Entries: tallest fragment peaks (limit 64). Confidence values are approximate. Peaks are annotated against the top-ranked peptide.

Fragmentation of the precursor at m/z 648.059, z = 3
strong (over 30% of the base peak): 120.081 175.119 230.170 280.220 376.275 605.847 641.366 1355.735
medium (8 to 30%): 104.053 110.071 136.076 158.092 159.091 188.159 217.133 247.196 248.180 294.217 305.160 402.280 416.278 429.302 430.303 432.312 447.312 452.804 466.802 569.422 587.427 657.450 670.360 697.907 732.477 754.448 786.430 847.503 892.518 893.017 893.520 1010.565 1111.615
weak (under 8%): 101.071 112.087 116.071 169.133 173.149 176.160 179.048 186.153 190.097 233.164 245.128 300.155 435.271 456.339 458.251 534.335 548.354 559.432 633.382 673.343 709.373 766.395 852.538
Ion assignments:
175.119 → y1+ +R
435.271 → y3+ +LF
548.354 → y4+ +L
732.477 → y6+ +AL
847.503 → y7+ +D
1010.565 → y8+ +Y
1111.615 → y9+ +T
1355.735 → y11+ +PF
587.427 → b1+ +[TMT6plex]-K[TMT6plex]
294.217 → b1++
416.278 → b3++ +PF
466.802 → b4++ +T
605.847 → b6++ +YD
641.366 → b7++ +A
697.907 → b8++ +L
754.448 → b9++ +L
158.092 → y1-NH3+
305.160 → y2-NH3+
559.432 → a1+
217.133 → int. PF-CO
245.128 → int. PF
300.155 → int. DAL
112.087 → immonium R-NH3
120.081 → immonium F
136.076 → immonium Y
230.170 → cleaved tag
Peptide: [TMT6plex]-K[TMT6plex]PFTYDALLLFR, very strong
Mods: a TMT 6/10/11-plex tag on the N-terminus and a TMT 6/10/11-plex tag on K1
Elemental formula: C89[13C]8H150N18[15N]2O21
Monoisotopic mass: 1941.1494 Da
Intensity explained: 57%
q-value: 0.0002
Organism: Oreochromis niloticus
Precursor neutral mass: 1941.155 Da
Residues whose order the peaks leave open: P2-F3, L10-F11

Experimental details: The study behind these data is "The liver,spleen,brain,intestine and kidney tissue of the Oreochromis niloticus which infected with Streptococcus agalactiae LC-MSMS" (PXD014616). Sample from Oreochromis niloticus niloticus. The sample: fraction: 10. The proteins underwent trypsin digestion. Peptides were fragmented with HCD and the spectra were recorded on Q Exactive.